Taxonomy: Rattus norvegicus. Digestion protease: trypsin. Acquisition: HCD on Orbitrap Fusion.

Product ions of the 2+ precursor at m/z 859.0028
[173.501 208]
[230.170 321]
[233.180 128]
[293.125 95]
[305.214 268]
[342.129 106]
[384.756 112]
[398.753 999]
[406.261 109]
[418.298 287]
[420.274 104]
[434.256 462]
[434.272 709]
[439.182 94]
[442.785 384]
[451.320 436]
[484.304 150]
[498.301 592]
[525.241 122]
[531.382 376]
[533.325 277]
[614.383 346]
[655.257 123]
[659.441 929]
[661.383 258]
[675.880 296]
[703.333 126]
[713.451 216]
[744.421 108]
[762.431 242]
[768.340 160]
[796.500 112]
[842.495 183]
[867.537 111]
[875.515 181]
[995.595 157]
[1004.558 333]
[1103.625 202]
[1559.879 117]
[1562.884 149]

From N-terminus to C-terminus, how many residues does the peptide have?
The peptide has 9 residues.

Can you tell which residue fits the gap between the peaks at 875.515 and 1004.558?
The observed gap, 129.043, agrees with the residue mass of glutamate (E), 129.043.

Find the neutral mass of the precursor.
The m/z less the proton mass (1.00728), all multiplied by 2, is 1715.991 Da.

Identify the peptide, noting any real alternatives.
(+304.21)-EVQTIEVYK(+304.21) (99%)

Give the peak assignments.
ion	m/z
intact tag	305.214
a1	406.261
b1	434.256
y1	451.320
b2	533.325
y2	614.383
b3	661.383
y3	713.451
b4-H2O	744.421
b4	762.431
y4	842.495
b5	875.515
b6	1004.558
b7	1103.625

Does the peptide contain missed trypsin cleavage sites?
Zero.